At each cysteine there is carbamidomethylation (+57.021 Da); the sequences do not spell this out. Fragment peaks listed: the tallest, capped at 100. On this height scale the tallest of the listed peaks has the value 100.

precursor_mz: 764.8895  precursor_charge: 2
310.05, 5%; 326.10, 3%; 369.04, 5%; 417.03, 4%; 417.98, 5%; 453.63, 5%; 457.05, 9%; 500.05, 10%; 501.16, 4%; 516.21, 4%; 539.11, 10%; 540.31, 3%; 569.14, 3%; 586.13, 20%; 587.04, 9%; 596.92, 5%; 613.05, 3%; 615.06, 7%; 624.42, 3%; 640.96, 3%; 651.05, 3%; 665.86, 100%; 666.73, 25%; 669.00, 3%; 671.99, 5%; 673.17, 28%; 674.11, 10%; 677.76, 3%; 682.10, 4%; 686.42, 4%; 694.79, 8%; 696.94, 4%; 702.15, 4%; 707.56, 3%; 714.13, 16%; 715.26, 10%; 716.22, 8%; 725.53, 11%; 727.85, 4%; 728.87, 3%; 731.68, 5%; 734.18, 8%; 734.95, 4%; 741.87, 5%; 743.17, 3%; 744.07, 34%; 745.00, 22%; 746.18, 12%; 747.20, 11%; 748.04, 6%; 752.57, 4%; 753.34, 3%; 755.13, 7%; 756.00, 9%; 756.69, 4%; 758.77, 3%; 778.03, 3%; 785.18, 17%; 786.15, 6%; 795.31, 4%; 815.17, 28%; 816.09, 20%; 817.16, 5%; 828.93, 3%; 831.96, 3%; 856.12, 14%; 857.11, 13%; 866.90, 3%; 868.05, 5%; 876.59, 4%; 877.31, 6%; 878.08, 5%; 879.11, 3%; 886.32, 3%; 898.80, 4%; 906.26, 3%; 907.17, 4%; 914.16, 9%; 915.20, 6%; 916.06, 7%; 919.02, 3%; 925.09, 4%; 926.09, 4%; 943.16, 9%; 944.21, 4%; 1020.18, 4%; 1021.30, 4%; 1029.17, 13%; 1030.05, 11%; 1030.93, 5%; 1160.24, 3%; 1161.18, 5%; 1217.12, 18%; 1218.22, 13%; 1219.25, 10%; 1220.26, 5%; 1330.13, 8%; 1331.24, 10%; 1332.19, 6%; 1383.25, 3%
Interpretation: VVIGMDVAASEFYK, 99%
Modifications: none | Monoisotopic mass: 1527.7643 Da | Intensity explained: 46% | Cleavages seen: 11 of 13 | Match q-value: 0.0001
Explained peaks: 665.86 y12++, 744.07 y6, 815.17 y7, 673.17 y5, 586.13 y4, 1217.12 y11, 785.18 b8, 714.13 b7, 856.12 b9, 1218.22 y11 isotope, 1029.17 y9, 500.05 b5, 674.11 y5 isotope, 914.16 y8, 457.05 y3, 943.16 b10, 615.06 b6, 786.15 b8 isotope, 915.20 y8 isotope, 310.05 y2, 369.04 b4, 501.16 b5 isotope, 944.21 b10 isotope, 1160.24 y10

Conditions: Digestion protease: trypsin. Frag. method: CID. The fragment scans are low resolution (about ±0.5 m/z).